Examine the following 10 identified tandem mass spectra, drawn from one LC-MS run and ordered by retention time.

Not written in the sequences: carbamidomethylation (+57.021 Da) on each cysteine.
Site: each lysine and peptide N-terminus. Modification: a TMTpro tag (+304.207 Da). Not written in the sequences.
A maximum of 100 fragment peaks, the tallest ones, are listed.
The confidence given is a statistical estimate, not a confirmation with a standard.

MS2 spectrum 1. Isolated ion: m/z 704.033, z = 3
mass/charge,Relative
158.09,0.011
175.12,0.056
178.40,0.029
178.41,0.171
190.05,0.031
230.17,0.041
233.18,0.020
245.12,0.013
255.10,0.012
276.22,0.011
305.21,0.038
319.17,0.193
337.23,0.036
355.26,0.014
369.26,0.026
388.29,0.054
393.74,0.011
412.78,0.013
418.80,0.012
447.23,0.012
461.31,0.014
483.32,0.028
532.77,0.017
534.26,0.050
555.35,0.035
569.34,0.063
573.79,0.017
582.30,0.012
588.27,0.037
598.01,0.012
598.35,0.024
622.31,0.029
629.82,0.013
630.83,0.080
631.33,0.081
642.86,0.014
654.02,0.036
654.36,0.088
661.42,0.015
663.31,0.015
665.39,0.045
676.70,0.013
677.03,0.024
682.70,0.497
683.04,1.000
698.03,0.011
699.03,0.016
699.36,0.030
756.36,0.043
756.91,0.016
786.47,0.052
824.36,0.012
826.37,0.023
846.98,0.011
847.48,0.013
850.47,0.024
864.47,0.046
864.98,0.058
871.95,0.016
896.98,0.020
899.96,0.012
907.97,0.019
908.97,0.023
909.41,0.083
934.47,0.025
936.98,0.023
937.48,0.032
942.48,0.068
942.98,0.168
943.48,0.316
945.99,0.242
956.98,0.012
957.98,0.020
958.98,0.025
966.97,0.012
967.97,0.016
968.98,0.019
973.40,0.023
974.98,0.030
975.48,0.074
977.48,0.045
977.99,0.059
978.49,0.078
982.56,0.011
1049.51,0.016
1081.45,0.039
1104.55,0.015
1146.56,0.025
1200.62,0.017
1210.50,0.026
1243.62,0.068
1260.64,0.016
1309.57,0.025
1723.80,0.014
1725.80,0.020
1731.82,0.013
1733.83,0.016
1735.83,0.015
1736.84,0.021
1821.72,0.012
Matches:
1) KVEGDM(ox)YESANSR	0.90
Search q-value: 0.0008
Source protein: CREB-binding protein (CREBBP, Q92793)
Peak annotations: 175.12 y1; 447.23 y4; 534.26 y5; 663.31 y6; 826.37 y7; 973.40 y8; 369.26 b1++; 418.80 b2++; 483.32 b3++; 569.34 b5++; 642.86 b6++; 158.09 y1-NH3; 245.12 y2-NH3; 909.41 y8-CH4SO; 1081.45 y10-CH4SO; 1210.50 y11-CH4SO; 1309.57 y12-CH4SO; 698.03 precursor-H2O+++; 305.21 whole tag

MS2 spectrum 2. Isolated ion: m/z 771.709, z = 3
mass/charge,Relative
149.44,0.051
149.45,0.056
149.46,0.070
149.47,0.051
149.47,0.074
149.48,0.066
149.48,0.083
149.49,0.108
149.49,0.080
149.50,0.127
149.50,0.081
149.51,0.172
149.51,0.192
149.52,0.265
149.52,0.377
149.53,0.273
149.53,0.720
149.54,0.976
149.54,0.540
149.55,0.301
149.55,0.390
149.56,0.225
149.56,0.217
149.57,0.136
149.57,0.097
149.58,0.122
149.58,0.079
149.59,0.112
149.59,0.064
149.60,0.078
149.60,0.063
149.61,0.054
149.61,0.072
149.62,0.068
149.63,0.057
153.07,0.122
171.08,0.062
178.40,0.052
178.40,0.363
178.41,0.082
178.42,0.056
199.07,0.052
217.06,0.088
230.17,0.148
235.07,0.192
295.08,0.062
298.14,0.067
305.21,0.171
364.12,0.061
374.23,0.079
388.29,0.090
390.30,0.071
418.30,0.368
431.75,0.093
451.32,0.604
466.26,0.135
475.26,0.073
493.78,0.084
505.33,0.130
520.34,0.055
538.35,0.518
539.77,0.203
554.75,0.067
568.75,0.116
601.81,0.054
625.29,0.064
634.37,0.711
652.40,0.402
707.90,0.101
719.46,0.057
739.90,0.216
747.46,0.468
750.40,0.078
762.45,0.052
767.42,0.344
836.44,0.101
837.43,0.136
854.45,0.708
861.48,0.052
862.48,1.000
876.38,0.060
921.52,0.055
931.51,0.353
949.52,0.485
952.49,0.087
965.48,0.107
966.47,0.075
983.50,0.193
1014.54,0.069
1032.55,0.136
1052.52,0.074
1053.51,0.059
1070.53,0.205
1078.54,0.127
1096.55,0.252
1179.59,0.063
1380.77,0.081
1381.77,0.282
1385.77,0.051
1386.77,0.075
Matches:
1) ISELDSM(ox)M(ox)SESDNSK	0.99
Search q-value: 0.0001
Source protein: ORC ubiquitin ligase 1 (OBI1, Q5W0B1)
Peak annotations: 451.32 y1; 538.35 y2; 652.40 y3; 767.42 y4; 854.45 y5; 983.50 y6; 1070.53 y7; 418.30 b1; 505.33 b2; 634.37 b3; 747.46 b4; 862.48 b5; 949.52 b6; 1096.55 b7; 520.34 y2-H2O; 750.40 y4-NH3; 836.44 y5-H2O; 837.43 y5-NH3; 965.48 y6-H2O; 966.47 y6-NH3; 1052.52 y7-H2O; 1053.51 y7-NH3; 931.51 b6-H2O; 1032.55 b7-CH4SO; 1078.54 b7-H2O; 1179.59 b8-CH4SO; 390.30 a1; 719.46 a4; 921.52 a6; 217.06 internal SM(ox)-H2O; 235.07 internal SM(ox); 295.08 internal M(ox)M(ox); 364.12 internal M(ox)SE; 305.21 whole tag

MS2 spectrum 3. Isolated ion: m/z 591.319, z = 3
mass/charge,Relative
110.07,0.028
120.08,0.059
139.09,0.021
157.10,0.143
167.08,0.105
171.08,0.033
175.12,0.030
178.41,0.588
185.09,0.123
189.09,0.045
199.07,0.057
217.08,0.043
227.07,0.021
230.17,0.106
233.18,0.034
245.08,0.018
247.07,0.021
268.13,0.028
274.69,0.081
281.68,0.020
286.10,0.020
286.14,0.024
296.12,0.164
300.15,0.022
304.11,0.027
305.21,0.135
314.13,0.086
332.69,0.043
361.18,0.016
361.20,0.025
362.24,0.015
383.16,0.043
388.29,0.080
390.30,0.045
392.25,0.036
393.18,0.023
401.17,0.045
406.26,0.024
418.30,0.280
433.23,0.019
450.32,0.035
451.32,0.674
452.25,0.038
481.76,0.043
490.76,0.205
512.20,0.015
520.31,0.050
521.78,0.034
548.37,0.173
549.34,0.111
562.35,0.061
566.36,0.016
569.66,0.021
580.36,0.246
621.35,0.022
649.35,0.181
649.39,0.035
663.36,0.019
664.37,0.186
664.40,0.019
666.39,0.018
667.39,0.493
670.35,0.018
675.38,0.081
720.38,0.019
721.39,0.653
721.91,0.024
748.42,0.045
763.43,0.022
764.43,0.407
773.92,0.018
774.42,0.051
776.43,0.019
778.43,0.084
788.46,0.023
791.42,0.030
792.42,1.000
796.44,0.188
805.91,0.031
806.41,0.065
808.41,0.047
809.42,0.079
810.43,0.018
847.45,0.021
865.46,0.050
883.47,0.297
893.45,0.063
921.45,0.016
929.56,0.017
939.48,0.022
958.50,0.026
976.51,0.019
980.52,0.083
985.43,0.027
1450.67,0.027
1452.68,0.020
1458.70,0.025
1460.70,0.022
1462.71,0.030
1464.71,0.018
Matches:
1) LMDGAPSESEK	0.99
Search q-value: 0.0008
Source protein: Histone-lysine N-methyltransferase SMYD3 (SMYD3, Q9H7B4)
Peak annotations: 451.32 y1; 580.36 y2; 667.39 y3; 796.44 y4; 883.47 y5; 980.52 y6; 490.76 y6++; 418.30 b1; 549.34 b2; 664.37 b3; 721.39 b4; 792.42 b5; 976.51 b7; 562.35 y2-H2O; 281.68 y2-H2O++; 649.39 y3-H2O; 778.43 y4-H2O; 865.46 y5-H2O; 433.23 y5-H2O++; 481.76 y6-H2O++; 774.42 b5-H2O; 958.50 b7-H2O; 390.30 a1; 764.43 a5; 157.10 internal PS-CO; 167.08 internal PS-H2O; 185.09 internal PS; 189.09 internal SE-CO; 199.07 internal SE-H2O; 217.08 internal SE; 247.07 internal MD; 286.10 internal SES-H2O; 296.12 internal PSE-H2O; 304.11 internal SES; 314.13 internal PSE; 401.17 internal PSES; 305.21 whole tag

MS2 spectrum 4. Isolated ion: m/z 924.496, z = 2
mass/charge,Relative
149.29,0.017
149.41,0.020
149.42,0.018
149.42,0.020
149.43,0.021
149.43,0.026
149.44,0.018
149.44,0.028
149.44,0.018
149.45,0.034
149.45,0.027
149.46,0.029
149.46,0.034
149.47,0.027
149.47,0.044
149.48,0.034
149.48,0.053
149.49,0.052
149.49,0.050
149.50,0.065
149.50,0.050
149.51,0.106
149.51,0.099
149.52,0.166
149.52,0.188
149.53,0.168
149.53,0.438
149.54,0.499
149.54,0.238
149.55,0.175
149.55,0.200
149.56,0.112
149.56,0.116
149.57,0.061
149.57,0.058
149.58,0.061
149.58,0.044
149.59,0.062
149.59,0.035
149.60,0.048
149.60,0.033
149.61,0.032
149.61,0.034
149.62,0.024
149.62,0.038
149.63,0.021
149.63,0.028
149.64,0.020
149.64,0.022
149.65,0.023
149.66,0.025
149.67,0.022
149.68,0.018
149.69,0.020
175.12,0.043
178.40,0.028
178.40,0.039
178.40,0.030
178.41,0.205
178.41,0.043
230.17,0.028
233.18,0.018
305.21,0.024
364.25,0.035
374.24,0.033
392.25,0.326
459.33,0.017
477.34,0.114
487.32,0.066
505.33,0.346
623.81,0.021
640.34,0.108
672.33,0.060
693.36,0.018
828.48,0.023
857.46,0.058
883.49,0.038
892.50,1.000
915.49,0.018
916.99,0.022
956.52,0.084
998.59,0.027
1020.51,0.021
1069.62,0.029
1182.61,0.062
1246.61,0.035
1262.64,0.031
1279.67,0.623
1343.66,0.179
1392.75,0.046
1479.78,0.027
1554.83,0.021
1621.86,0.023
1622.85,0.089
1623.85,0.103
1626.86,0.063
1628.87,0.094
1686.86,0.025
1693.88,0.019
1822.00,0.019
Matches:
1) SIPPEGLAQSELM(ox)R	0.99
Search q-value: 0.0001
Source protein: Phenylalanine--tRNA ligase alpha subunit (FARSA, Q9Y285)
Peak annotations: 175.12 y1; 1020.51 y9; 1246.61 y11; 623.81 y11++; 1343.66 y12; 672.33 y12++; 392.25 b1; 505.33 b2; 828.48 b5; 998.59 b7; 1069.62 b8; 956.52 y9-CH4SO; 1182.61 y11-CH4SO; 1279.67 y12-CH4SO; 640.34 y12-CH4SO++; 1392.75 y13-CH4SO; 487.32 b2-H2O; 364.25 a1; 477.34 a2; 892.50 precursor-CH4SO++; 915.49 precursor-H2O++; 305.21 whole tag

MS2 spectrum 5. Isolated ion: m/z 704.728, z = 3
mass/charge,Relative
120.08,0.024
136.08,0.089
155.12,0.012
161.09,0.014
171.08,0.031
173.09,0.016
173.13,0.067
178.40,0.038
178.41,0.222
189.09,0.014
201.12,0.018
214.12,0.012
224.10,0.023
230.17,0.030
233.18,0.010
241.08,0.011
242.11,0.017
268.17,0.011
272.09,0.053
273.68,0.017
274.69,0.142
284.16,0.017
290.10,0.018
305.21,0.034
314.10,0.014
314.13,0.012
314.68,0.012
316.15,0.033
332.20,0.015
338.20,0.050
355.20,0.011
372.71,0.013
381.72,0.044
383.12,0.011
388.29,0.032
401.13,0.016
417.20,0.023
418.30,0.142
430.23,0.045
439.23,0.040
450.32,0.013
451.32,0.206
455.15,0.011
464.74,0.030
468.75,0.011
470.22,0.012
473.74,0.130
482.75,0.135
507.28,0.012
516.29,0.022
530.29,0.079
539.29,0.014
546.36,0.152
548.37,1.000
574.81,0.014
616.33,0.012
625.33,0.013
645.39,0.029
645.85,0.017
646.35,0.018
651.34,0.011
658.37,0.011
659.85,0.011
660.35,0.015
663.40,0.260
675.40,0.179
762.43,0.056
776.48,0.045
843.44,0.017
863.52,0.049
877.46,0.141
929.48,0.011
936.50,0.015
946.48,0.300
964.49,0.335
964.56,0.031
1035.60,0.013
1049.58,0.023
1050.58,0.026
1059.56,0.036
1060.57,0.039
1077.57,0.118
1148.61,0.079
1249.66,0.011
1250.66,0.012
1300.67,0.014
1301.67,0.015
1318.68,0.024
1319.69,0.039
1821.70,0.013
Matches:
1) LQESDSLATSIDPK	0.99
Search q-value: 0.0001
Source protein: Forkhead box protein N2 (FOXN2, P32314)
Peak annotations: 451.32 y1; 548.37 y2; 274.69 y2++; 663.40 y3; 332.20 y3++; 776.48 y4; 863.52 y5; 964.56 y6; 1035.60 y7; 418.30 b1; 546.36 b2; 675.40 b3; 762.43 b4; 877.46 b5; 964.49 b6; 1077.57 b7; 1148.61 b8; 1249.66 b9; 645.39 y3-H2O; 658.37 b3-NH3; 946.48 b6-H2O; 1059.56 b7-H2O; 1318.68 b10-H2O; 936.50 a6; 1049.58 a7; 161.09 internal TS-CO; 171.08 internal TS-H2O; 173.09 internal AT; 173.13 internal SL-CO; 189.09 internal TS; 201.12 internal SL; 272.09 internal SDS-H2O; 290.10 internal SDS; 316.15 internal DSL; 417.20 internal TSID; 305.21 whole tag; 1050.58 a7 isotope; 1060.57 b7-H2O isotope; 1250.66 b9 isotope

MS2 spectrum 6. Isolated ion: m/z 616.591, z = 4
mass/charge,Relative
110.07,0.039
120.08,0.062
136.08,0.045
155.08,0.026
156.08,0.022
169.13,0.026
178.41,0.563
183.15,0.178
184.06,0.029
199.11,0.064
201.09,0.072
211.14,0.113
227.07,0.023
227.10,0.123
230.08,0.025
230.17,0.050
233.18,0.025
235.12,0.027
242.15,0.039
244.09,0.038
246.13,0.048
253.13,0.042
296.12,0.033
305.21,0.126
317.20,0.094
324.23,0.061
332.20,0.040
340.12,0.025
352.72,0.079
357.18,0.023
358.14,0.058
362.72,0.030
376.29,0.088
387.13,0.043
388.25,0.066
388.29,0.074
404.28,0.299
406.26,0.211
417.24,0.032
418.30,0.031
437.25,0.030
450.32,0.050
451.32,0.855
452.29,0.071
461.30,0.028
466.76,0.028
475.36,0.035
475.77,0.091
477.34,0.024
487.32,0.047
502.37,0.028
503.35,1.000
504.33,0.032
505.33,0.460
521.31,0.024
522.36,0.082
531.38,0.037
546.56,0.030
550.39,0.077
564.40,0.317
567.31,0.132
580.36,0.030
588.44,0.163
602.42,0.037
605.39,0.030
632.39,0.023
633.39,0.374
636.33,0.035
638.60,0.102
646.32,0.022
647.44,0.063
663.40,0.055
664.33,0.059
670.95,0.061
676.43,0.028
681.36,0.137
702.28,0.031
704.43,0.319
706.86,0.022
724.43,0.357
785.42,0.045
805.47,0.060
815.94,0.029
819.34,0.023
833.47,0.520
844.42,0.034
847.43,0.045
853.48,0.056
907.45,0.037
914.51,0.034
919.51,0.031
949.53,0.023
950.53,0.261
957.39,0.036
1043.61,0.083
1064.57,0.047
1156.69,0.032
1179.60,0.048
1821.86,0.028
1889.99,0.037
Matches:
1) TVQAEPLIQDNPECLK	0.99
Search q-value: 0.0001
Source protein: Kelch-like protein 7 (KLHL7, Q8IXQ5)
Peak annotations: 451.32 y1; 564.40 y2; 724.43 y3; 362.72 y3++; 853.48 y4; 950.53 y5; 475.77 y5++; 1064.57 y6; 1179.60 y7; 815.94 y11++; 406.26 b1; 505.33 b2; 633.39 b3; 704.43 b4; 833.47 b5; 1043.61 b7; 1156.69 b8; 466.76 y5-H2O++; 487.32 b2-H2O; 477.34 a2; 605.39 a3; 676.43 a4; 805.47 a5; 183.15 internal PL-CO; 199.11 internal EP-CO; 201.09 internal AE; 211.14 internal PL; 227.10 internal EP; 230.08 internal DN; 242.15 internal IQ; 244.09 internal QD; 324.23 internal PLI; 357.18 internal IQD; 358.14 internal QDN; 387.13 internal PEC; 452.29 internal PLIQ; 567.31 internal PLIQD; 681.36 internal PLIQDN; 305.21 whole tag

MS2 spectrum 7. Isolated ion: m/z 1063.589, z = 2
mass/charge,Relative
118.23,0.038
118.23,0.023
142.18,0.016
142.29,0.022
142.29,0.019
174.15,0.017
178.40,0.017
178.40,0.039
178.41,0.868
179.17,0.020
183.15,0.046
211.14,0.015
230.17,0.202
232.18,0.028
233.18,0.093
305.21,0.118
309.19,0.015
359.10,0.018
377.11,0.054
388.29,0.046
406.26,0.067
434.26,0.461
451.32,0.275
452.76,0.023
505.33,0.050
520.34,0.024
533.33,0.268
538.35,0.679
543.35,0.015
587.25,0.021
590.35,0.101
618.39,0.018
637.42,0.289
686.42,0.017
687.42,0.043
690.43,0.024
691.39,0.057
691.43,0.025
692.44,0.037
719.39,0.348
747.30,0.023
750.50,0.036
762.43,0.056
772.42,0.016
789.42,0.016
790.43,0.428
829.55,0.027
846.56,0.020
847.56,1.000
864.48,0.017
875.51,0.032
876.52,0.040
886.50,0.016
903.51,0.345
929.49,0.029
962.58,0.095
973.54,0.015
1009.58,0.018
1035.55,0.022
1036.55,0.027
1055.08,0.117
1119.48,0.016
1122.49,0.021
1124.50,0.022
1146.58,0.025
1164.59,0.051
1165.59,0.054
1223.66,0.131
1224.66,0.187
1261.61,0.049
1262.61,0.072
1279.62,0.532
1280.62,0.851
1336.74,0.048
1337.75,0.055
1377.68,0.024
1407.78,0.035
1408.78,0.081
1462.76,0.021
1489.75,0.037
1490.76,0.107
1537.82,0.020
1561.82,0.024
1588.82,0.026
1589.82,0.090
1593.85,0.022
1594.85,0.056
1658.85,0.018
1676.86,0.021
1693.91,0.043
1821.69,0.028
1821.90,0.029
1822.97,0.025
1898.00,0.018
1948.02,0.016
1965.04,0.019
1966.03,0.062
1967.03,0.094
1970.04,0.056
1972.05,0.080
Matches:
1) EVGEAICTDPLVSK	0.99
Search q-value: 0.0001
Source protein: Succinate-semialdehyde dehydrogenase, mitochondrial (ALDH5A1, P51649)
Peak annotations: 451.32 y1; 538.35 y2; 637.42 y3; 750.50 y4; 847.56 y5; 962.58 y6; 1223.66 y8; 1336.74 y9; 1407.78 y10; 1593.85 y12; 434.26 b1; 533.33 b2; 590.35 b3; 719.39 b4; 790.43 b5; 903.51 b6; 1164.59 b8; 1279.62 b9; 1489.75 b11; 1588.82 b12; 520.34 y2-H2O; 829.55 y5-H2O; 772.42 b5-H2O; 1146.58 b8-H2O; 1261.61 b9-H2O; 406.26 a1; 505.33 a2; 691.39 a4; 762.43 a5; 875.51 a6; 1055.08 precursor-NH3++; 183.15 internal PL-CO; 211.14 internal PL; 359.10 internal CTD-H2O; 377.11 internal CTD; 305.21 whole tag; 1165.59 b8 isotope; 1224.66 y8 isotope; 1262.61 b9-H2O isotope; 1337.75 y9 isotope

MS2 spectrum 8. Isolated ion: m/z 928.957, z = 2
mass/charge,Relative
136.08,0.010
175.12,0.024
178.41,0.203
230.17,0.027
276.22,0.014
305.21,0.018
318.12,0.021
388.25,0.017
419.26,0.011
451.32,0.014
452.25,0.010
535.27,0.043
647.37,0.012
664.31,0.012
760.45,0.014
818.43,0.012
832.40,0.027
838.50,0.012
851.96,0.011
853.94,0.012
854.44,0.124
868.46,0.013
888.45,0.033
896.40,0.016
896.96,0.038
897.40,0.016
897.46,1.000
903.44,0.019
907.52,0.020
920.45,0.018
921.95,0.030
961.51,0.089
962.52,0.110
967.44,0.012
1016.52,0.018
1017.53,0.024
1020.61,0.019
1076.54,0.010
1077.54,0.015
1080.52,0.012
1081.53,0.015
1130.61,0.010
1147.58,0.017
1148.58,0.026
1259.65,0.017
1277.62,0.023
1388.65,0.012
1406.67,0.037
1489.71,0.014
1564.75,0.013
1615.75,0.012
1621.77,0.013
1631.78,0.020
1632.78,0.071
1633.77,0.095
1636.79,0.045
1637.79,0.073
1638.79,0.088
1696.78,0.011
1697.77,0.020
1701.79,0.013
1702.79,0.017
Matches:
1) M(ox)EEADALIESLCR	0.90
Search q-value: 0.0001
Source protein: 26S proteasome non-ATPase regulatory subunit 1 (PSMD1, Q99460)
Peak annotations: 175.12 y1; 535.27 y4; 664.31 y5; 961.51 y8; 1076.54 y9; 1147.58 y10; 452.25 b1; 896.40 b5; 967.44 b6; 1080.52 b7; 318.12 y2-NH3; 832.40 b5-CH4SO; 903.44 b6-CH4SO; 1016.52 b7-CH4SO; 896.96 precursor-CH4SO++; 305.21 whole tag; 897.40 b5 isotope; 1081.53 b7 isotope

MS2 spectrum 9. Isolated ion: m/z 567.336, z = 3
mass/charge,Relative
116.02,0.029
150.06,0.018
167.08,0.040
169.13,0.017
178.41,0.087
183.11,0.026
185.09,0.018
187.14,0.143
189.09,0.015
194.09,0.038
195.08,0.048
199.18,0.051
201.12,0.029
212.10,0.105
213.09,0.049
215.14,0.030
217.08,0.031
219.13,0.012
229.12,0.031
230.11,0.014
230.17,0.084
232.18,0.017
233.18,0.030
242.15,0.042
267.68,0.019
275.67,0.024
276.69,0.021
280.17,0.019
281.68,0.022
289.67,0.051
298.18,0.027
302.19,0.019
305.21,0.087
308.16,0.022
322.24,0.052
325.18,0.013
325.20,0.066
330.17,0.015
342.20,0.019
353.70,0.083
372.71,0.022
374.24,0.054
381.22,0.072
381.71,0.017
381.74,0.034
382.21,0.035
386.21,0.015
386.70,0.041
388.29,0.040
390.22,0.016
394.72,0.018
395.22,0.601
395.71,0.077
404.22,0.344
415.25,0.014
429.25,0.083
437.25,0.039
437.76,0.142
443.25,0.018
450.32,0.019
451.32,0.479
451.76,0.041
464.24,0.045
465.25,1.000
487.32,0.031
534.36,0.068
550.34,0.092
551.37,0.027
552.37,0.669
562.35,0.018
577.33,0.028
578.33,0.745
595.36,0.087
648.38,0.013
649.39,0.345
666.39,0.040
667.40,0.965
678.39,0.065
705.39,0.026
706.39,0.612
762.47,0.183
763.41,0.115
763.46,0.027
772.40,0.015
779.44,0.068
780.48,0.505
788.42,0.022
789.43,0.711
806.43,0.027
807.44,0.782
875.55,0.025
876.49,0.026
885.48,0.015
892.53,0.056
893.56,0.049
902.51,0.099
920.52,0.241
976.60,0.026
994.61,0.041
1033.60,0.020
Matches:
1) CLQTLLDTK	0.99
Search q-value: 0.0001
Source protein: Stalled ribosome sensor GCN1 (GCN1, Q92616)
Peak annotations: 451.32 y1; 552.37 y2; 276.69 y2++; 667.40 y3; 780.48 y4; 893.56 y5; 994.61 y6; 465.25 b1; 578.33 b2; 706.39 b3; 807.44 b4; 920.52 b5; 1033.60 b6; 534.36 y2-H2O; 267.68 y2-H2O++; 649.39 y3-H2O; 325.20 y3-H2O++; 762.47 y4-H2O; 763.46 y4-NH3; 381.74 y4-H2O++; 875.55 y5-H2O; 976.60 y6-H2O; 789.43 b4-H2O; 902.51 b5-H2O; 437.25 a1; 550.34 a2; 678.39 a3; 779.44 a4; 892.53 a5; 187.14 internal TL-CO; 189.09 internal DT-CO; 201.12 internal LD-CO; 212.10 internal QT-H2O; 215.14 internal TL; 217.08 internal DT; 229.12 internal LD; 230.11 internal QT; 242.15 internal LQ; 330.17 internal LDT; 342.20 internal LLD; 443.25 internal TLLD; 305.21 whole tag

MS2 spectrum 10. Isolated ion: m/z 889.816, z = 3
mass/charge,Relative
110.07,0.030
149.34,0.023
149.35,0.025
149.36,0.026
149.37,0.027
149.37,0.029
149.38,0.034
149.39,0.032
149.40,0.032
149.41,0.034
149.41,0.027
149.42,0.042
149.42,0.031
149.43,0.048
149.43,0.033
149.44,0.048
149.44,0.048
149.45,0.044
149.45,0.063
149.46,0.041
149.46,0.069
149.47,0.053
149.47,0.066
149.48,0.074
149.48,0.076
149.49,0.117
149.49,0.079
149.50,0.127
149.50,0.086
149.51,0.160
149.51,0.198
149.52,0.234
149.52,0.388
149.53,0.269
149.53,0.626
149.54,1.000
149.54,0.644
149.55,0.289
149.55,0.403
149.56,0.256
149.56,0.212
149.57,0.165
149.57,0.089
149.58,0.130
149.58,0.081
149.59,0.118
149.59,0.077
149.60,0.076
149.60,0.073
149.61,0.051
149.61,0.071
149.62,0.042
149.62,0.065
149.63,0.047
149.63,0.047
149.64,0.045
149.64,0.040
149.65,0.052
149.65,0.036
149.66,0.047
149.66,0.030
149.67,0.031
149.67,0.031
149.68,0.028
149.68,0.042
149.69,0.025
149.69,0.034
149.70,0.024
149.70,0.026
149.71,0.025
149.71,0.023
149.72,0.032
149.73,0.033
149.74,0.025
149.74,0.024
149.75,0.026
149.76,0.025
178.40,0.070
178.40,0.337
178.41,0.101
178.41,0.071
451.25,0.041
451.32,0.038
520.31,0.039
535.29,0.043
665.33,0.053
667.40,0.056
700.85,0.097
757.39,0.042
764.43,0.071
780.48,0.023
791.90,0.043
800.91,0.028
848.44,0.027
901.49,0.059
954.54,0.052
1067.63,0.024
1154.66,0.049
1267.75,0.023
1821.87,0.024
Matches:
1) AGSPFHPAMEALSLSSLSEK	0.90
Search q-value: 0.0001
Source protein: Nucleolar pre-ribosomal-associated protein 1 (URB1, O60287)
Peak annotations: 451.32 y1; 667.40 y3; 780.48 y4; 954.54 y6; 1067.63 y7; 1154.66 y8; 1267.75 y9; 520.31 b3; 764.43 b5; 901.49 b6; 451.25 b6++; 535.29 b8++; 665.33 b10++; 700.85 b11++; 757.39 b12++; 800.91 b13++; 791.90 b13-H2O++; 848.44 b14-H2O++; 110.07 imm(H)

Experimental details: Organism(s): Homo sapiens. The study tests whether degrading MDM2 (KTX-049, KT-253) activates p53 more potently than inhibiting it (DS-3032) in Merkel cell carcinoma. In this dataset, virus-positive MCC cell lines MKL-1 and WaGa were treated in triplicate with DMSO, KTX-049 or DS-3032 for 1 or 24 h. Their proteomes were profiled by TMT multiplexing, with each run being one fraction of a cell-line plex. Cells lysed in 8 M urea/EPPS, reduced (TCEP), alkylated (iodoacetamide), methanol-chloroform precipitated, trypsin digested, TMT labelled and fractionated; analysed on Orbitrap Fusion Lumos. The proteins were cleaved with trypsin. Mass spectrometer Orbitrap Fusion Lumos, fragmentation HCD.